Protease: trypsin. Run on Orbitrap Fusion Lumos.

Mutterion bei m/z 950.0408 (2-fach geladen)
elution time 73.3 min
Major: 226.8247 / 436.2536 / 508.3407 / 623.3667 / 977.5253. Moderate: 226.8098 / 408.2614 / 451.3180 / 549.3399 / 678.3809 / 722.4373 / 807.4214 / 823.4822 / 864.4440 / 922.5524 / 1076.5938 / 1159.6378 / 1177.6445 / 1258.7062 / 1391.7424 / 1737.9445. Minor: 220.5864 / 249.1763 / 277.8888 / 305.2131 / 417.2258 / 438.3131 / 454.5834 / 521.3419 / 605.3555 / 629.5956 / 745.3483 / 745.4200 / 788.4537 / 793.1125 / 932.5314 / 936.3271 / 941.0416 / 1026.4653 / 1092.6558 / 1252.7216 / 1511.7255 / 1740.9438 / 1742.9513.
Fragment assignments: 451.32 -> y1 | 508.34 -> y2 | 623.37 -> y3 | 722.44 -> y4 | 823.48 -> y5 | 922.55 -> y6 | 1092.66 -> y8 | 436.25 -> b1 | 549.34 -> b2 | 678.38 -> b3 | 807.42 -> b4 | 864.44 -> b5 | 977.53 -> b6 | 1076.59 -> b7 | 1177.64 -> b8 | 1391.74 -> b10 | 605.36 -> y3-H2O | 1159.64 -> b8-H2O | 1258.71 -> b9-H2O | 408.26 -> a1 | 521.34 -> a2 | 941.04 -> precursor-H2O^2+ | 305.21 -> intact tag
Peptide candidates: {"(tmtpro)-MIEEGLVTVN(deam)GK(tmtpro)": "almost certain"}
Elemental formula: C71[13C]14H145N15[15N]4O26S
Bond coverage: 11 of 11
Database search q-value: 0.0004
Species: Bdellovibrio bacteriovorus
Observed mass: 1898.067 Da